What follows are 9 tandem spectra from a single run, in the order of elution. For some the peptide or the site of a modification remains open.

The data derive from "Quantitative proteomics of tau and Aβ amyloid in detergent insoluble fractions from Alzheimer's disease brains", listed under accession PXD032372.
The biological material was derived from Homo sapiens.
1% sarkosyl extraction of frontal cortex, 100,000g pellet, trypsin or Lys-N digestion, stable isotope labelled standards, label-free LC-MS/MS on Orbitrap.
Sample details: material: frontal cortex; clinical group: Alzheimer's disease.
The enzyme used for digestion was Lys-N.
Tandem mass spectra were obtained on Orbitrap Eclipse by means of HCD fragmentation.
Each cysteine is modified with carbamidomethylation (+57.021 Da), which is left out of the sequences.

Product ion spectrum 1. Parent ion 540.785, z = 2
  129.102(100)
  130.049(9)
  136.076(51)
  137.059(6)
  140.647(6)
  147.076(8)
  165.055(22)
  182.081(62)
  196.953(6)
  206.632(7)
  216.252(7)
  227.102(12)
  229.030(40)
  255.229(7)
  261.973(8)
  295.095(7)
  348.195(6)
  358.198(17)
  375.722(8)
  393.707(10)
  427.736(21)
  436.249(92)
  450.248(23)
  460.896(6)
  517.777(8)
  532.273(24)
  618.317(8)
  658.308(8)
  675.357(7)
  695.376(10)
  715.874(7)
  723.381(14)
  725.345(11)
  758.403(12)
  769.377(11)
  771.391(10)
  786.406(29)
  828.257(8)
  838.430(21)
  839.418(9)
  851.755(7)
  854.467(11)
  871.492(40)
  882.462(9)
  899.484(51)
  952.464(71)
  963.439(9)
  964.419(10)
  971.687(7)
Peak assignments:
* 182.081 = y1
* 725.345 = y6
* 838.430 = y7
* 952.464 = y8
* 786.406 = b7
* 393.707 = b7 2+
* 899.484 = b8
* 450.248 = b8 2+
* 769.377 = b7-NH3
* 882.462 = b8-NH3
* 871.492 = a8
* 532.273 = precursor-NH3 2+
* 136.076 = imm Y
Candidate peptides:
#1 KNLRGCGLY - secure

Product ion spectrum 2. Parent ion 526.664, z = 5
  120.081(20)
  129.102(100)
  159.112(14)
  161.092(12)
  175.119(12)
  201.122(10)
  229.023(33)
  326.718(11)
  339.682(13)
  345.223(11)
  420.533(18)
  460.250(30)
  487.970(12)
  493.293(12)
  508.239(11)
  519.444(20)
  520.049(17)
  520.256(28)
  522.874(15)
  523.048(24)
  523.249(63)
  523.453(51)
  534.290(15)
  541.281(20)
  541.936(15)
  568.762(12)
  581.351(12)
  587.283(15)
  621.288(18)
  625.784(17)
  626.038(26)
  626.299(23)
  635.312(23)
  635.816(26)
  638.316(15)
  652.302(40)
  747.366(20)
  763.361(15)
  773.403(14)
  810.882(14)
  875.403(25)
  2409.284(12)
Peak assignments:
* 175.119 = y1
* 345.223 = y3
* 460.250 = y4
* 638.316 = y10 2+
* 581.351 = b5
* 493.293 = b4-NH3
* 339.682 = b6-NH3 2+
Candidate peptides:
#1 KRPQANSVESEQKEEWDKDVAR - uncertain

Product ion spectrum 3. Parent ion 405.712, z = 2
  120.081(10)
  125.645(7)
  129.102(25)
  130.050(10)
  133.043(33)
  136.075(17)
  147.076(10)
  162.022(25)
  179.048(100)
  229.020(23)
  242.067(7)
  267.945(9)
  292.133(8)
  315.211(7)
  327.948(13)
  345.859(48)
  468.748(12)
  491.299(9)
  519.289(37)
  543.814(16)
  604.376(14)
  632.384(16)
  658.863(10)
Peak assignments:
* 179.048 = y1
* 292.133 = y2
* 519.289 = b5
* 632.384 = b6
* 491.299 = a5
* 133.043 = imm C(cam)
* 136.075 = imm Y
Candidate peptides:
#1 KAVGYIC - uncertain

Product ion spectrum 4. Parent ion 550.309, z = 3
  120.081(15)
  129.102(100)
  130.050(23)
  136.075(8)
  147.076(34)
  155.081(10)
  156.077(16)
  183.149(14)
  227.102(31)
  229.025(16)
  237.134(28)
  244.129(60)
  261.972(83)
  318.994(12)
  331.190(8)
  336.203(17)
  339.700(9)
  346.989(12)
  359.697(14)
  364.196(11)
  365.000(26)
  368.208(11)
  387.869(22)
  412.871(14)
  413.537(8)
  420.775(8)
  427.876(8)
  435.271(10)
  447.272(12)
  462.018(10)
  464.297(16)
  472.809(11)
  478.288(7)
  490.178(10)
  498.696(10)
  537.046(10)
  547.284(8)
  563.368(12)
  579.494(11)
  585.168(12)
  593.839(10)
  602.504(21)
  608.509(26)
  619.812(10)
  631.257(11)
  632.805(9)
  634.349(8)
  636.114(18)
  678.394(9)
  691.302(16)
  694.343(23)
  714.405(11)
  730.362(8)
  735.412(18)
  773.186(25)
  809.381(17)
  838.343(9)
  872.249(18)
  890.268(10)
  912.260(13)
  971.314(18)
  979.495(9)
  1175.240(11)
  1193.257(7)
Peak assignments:
* 547.284 = y5
* 809.381 = y7
* 420.775 = b8 2+
* 478.288 = b9 2+
* 120.081 = imm F
Candidate peptides:
#1 KRVGTKGLDFSDRIG - probable

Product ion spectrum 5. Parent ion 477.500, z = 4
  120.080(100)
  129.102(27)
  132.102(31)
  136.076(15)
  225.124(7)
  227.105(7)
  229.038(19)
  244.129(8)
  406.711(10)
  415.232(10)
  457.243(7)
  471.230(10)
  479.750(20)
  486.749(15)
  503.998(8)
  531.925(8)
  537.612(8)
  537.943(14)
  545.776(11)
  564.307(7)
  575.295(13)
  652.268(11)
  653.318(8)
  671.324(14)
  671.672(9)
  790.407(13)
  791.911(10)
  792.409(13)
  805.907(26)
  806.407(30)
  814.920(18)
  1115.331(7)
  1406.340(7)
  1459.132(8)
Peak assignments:
* 132.102 = y1
* 415.232 = b7 2+
* 479.750 = b8 2+
* 814.920 = b14 2+
* 406.711 = b7-NH3 2+
* 471.230 = b8-NH3 2+
* 805.907 = b14-H2O 2+
* 806.407 = b14-NH3 2+
* 120.080 = imm F
Candidate peptides:
#1 KIRDTSQEPCGRLSFL - probable

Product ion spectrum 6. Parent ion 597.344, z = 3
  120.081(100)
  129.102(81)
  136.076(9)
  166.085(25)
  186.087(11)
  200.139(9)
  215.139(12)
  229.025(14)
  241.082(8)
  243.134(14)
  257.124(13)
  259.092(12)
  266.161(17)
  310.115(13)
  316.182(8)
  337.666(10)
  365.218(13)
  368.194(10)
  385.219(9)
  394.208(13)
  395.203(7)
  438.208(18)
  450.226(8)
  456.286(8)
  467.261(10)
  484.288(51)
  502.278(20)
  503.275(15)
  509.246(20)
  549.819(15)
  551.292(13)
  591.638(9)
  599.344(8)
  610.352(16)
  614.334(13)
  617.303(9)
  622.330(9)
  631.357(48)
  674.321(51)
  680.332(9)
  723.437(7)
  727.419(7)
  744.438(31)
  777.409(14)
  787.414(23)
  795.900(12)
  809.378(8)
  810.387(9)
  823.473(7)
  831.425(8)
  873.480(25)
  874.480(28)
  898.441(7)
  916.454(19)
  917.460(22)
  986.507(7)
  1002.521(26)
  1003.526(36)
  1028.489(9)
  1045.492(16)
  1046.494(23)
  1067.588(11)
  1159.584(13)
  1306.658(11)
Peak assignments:
* 1067.588 = y10
* 200.139 = b2
* 610.352 = b6
* 723.437 = b7
Candidate peptides:
#1 KAEPAIIPATRNEPIGL - uncertain

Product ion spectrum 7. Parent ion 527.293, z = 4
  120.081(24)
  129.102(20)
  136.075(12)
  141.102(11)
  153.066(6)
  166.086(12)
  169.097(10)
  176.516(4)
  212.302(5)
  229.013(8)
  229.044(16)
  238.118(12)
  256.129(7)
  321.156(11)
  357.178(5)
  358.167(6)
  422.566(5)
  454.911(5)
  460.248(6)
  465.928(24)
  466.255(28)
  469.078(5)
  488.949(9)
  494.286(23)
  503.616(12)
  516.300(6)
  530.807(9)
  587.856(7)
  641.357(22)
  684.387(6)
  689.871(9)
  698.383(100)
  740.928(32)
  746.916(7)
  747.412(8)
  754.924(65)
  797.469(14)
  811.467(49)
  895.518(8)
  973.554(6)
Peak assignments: -
Candidate peptides: not identified

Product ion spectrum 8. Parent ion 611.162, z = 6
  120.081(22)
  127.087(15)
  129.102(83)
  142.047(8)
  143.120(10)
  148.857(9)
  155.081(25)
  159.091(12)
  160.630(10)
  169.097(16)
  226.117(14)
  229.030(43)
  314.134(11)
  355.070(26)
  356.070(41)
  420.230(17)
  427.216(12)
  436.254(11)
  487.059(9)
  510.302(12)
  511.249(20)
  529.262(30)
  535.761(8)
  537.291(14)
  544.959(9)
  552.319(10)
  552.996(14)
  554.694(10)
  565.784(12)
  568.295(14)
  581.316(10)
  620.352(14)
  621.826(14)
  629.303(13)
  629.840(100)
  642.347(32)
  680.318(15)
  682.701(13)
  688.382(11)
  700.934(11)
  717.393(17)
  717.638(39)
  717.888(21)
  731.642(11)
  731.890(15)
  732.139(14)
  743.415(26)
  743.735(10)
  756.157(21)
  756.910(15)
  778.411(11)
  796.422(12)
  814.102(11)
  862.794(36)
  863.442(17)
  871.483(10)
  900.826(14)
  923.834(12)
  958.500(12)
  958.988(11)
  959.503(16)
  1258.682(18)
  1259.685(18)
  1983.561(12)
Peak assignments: -
Candidate peptides: unidentified

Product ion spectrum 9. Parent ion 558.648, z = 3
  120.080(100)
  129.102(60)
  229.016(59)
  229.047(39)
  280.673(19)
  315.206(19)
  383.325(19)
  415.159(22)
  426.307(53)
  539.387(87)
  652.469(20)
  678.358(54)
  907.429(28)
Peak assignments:
* 678.358 = y6
* 907.429 = y8
* 426.307 = b4
* 539.387 = b5
* 652.469 = b6
* 120.080 = imm F
Candidate peptides:
#1 KAILILDNDGDRLFA - probable